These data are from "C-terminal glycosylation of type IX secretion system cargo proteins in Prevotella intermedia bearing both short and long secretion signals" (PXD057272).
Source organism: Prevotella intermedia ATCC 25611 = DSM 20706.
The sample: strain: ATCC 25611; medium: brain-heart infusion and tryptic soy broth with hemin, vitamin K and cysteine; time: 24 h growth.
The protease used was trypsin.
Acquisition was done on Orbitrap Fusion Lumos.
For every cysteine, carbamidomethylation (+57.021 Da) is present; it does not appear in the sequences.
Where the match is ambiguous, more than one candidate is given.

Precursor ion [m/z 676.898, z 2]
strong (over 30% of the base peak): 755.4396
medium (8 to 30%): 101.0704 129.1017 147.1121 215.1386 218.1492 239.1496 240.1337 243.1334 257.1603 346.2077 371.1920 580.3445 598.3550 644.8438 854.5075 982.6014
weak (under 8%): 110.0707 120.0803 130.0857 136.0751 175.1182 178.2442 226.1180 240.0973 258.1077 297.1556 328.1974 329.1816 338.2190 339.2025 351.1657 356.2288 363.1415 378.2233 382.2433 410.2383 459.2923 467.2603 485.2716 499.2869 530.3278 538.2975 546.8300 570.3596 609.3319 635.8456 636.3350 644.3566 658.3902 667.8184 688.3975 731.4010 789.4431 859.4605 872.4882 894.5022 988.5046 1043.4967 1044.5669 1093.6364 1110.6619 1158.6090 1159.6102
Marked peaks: y1 +K 147.11, y2 +A 218.15, y3 +Q 346.21, y4 +I 459.29, y5 +A 530.33, y6 +Q 658.39, y7 +P 755.44, y7(2+) 378.22, y8 +V 854.51, y9 +K 982.60, y10 +Q 1110.66, b2 +IE 243.13, b3 +Q 371.19, b4 +K 499.29, b5 +V 598.36, b8 +PQA 894.50, y1-H2O 129.10, y1-NH3 130.09, y3-H2O 328.20, y3-NH3 329.18, y10-NH3 1093.64, b5-H2O 580.34, b6-H2O(2+) 339.20, a2 215.14, a5 570.36, int. PQ 226.12, int. EQ-H2O 240.10, int. QK 257.16, int. EQ 258.11, int. PQA 297.16, int. QKV 356.23, int. PQAI 410.24, int. EQKV 485.27, int. PQAIQ 538.30, int. PQAIQA 609.33, immonium Q 101.07
Match: IEQKVPQAIQAK
Confidence in the match: 99%
Peptide ends: one end was not made by the enzyme